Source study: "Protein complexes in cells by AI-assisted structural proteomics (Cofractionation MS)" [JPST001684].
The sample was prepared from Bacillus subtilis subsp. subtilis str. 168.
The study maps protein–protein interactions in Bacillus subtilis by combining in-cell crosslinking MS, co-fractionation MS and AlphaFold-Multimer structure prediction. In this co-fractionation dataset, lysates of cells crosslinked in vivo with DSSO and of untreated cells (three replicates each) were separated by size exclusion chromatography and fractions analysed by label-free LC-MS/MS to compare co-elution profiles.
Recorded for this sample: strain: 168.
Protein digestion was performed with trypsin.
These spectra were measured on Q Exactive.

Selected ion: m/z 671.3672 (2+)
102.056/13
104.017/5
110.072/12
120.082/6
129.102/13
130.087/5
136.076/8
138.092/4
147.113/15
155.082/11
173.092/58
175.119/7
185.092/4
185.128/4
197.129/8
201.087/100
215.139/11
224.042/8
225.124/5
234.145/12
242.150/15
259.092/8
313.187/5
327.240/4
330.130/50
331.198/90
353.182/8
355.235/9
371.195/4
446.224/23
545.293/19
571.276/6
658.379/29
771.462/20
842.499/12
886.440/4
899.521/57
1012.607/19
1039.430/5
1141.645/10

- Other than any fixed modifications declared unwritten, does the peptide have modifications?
  No modifications to list.

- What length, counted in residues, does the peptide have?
  Residues: 13.

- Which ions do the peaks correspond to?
  201.087 (b2); 331.198 (y3); 173.092 (a2); 899.521 (y9); 330.130 (b3); 658.379 (y6); 446.224 (y4); 771.462 (y7); 545.293 (y5); 1012.607 (y10); 242.150 (int(LGA)); 147.113 (y1); 129.102 (y1-H2O); 102.056 (imm. E); 842.499 (y8); 234.145 (y2); 1141.645 (y11); 355.235 (int(LGAI)); 259.092 (int(EE)); 571.276 (b6); 313.187 (y3-H2O); 130.087 (y1-NH3); 371.195 (int(ELGA)); 185.092 (int(PS)); 185.128 (int(AI))

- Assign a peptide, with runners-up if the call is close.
  AEELGAIIVDPSK 0.99